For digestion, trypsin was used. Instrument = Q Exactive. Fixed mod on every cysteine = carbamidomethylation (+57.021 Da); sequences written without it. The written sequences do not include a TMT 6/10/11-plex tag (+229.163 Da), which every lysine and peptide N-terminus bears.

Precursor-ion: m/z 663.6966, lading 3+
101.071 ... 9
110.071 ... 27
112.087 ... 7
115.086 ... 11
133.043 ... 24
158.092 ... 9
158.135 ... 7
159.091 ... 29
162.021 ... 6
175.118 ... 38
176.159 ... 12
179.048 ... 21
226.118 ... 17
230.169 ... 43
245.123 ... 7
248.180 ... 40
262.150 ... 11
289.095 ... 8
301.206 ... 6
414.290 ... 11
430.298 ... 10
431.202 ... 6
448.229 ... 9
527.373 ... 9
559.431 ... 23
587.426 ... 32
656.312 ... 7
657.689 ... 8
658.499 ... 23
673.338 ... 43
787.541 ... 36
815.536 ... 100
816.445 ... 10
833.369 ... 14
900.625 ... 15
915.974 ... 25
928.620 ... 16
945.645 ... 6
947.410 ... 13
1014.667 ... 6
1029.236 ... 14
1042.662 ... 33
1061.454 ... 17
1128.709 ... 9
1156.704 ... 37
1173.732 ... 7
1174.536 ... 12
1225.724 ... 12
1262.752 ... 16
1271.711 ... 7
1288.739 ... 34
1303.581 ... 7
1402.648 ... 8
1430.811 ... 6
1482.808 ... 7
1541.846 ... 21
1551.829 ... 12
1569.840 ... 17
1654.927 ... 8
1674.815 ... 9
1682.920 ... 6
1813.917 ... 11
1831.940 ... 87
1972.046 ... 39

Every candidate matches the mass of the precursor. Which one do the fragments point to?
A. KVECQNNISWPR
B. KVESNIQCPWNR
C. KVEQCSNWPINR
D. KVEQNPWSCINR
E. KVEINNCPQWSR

KVEINNCPQWSR, choice E.

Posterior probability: 99%
Fragment annotation: 815.536 is b3+, 673.338 is y5+, 230.169 is intact tag, 175.118 is y1+, 1156.704 is b6+, 787.541 is a3+, 1042.662 is b5+, 587.426 is b1+, 159.091 is imm. W, 133.043 is imm. C(cam), 658.499 is a2+, 559.431 is a1+, 1541.846 is b9+, 1061.454 is y8+, 226.118 is int PQ, 928.620 is b4+, 900.625 is a4+, 833.369 is y6+, 947.410 is y7+, 1174.536 is y9+, 262.150 is y2+, 448.229 is y3+, 101.071 is imm. Q, 158.092 is y1-NH3+, 1128.709 is a6+, 657.689 is precursor-H2O+++, 1402.648 is y11+, 1303.581 is y10+, 112.087 is imm. R-NH3, 656.312 is y5-NH3+, 245.123 is y2-NH3+, 1014.667 is a5+, 431.202 is y3-NH3+